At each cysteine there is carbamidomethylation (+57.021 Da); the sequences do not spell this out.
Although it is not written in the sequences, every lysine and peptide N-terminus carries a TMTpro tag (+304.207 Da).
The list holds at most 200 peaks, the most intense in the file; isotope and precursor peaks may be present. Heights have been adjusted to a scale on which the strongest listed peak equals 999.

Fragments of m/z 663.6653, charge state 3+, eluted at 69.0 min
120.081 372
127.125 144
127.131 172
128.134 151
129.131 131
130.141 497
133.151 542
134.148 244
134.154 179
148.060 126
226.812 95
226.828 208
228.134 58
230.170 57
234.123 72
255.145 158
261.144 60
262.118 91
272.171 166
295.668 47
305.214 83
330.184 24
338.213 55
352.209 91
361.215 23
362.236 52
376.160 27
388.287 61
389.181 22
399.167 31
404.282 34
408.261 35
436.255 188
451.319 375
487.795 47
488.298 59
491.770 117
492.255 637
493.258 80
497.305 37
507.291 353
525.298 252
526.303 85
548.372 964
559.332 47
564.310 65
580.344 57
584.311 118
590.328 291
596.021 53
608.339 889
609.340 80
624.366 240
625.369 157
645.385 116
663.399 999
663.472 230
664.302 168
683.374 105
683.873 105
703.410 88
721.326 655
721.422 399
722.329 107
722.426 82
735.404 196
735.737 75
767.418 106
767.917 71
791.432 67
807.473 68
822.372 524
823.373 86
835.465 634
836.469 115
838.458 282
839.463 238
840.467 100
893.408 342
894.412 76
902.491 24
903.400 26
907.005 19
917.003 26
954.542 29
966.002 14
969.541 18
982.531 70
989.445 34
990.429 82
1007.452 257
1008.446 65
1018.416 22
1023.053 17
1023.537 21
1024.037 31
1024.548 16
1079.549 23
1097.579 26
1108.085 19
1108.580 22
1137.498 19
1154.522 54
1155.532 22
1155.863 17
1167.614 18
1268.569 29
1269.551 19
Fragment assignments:
* 272.171 = y2+ +PR
* 492.255 = y4+ +GY
* 721.326 = y7+ +GGD
* 822.372 = y8+ +T
* 893.408 = y9+ +A
* 1007.452 = y10+ +N
* 1154.522 = y11+ +F
* 1268.569 = y12+ +N
* 436.255 = b1+ +M
* 507.291 = b2+ +A
* 608.339 = b3+ +T
* 721.422 = b4+ +L
* 835.465 = b5+ +N
* 982.531 = b6+ +F
* 1167.614 = b8+ +NA
* 255.145 = y2-NH3+
* 989.445 = y10-H2O+
* 990.429 = y10-NH3+
* 1137.498 = y11-NH3+
* 590.328 = b3-H2O+
* 703.410 = b4-H2O+
* 1079.549 = b7-NH3+
* 408.261 = a1+
* 580.344 = a3+
* 807.473 = a5+
* 954.542 = a6+
* 228.134 = int. LN
* 234.123 = int. NF-CO
* 262.118 = int. NF
* 376.160 = int. NFN
* 120.081 = F immonium
* 305.214 = cleaved tag
* 127.125 = reporter
* 127.131 = reporter
* 128.134 = reporter
* 129.131 = reporter
* 130.141 = reporter
* 133.151 = reporter
* 134.148 = reporter
* 134.154 = reporter
* 493.258 = y4+ 13C
* 609.340 = b3+ 13C
* 722.329 = y7+ 13C
* 722.426 = b4+ 13C
* 823.373 = y8+ 13C
* 836.469 = b5+ 13C
* 894.412 = y9+ 13C
* 1155.532 = y11+ 13C
Best hit: MATLNFNATGGDGYPR, high, 99%
PTMs: only the fixed ones
Calculated monoisotopic mass: 1987.9747 Da
Error: -0.3 ppm
Backbone bonds with an ion: 11 of 15
Measured neutral mass: 1987.974 Da
Stretches of unproven order: G10-D12, G13-Y14, P15-R16

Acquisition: Proteins were subjected to digestion with trypsin. Analysis was carried out on Orbitrap Fusion Lumos.